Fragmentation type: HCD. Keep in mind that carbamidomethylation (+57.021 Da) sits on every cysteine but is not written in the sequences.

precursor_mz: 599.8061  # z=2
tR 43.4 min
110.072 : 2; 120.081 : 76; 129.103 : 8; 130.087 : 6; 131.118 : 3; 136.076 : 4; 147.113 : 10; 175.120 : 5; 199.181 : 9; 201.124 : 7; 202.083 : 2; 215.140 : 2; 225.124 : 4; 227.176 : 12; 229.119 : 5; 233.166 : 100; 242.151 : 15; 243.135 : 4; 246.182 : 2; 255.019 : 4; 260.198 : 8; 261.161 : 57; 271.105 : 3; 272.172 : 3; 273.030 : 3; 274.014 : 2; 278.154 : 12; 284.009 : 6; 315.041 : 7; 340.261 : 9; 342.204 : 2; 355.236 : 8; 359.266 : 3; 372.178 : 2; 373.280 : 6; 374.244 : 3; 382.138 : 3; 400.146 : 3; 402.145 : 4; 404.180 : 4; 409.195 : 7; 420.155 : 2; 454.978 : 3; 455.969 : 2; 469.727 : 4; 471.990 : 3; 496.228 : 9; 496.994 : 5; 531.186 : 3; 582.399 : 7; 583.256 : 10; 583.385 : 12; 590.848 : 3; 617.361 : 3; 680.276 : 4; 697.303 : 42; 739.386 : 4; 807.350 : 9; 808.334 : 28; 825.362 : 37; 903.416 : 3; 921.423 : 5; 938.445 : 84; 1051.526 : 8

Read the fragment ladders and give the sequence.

The neutral mass is 1197.598 Da for the 2+ precursor at m/z 599.8061.

Take water plus a proton (19.018) as the start and read the y series from the C-terminus:
y1 147.113: +128.095 = K
y2 278.154: +131.041 = M
y3 409.195: +131.041 = M
y4 496.228: +87.033 = S
y5 583.256: +87.028 = S
y6 697.303: +114.047 = N
y7 825.362: +128.059 = Q
y8 938.445: +113.083 = L/I
y9 1051.526: +113.081 = L/I
Gap from the last y ion to MH+: 147.08 = F

Series: b; read from: N-terminus; start: a proton (1.007):
b2 261.161: +260.154 = possibly F + L/I
b3 374.244: +113.083 = L/I

The peptide assignment is FLLQNSSMMK, for which the calculated mass is 1197.589 Da. The steps do not tell L from I, so the letters chosen there are not shown by the ladders.

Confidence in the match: 0.99
Fragment annotation: 120.081 immonium F, 129.103 y1-H2O, 130.087 y1-NH3, 147.113 y1, 199.181 int LL-CO, 202.083 int NS, 227.176 int LL, 233.166 a2, 242.151 int LQ, 261.161 b2, 278.154 y2, 355.236 int LLQ, 374.244 b3, 404.180 y7-H2O^2+, 409.195 y3, 420.155 int NSSM, 469.727 y8^2+, 496.228 y4, 583.256 y5, 680.276 y6-NH3, 697.303 y6, 807.350 y7-H2O, 808.334 y7-NH3, 825.362 y7, 921.423 y8-NH3, 938.445 y8, 1051.526 y9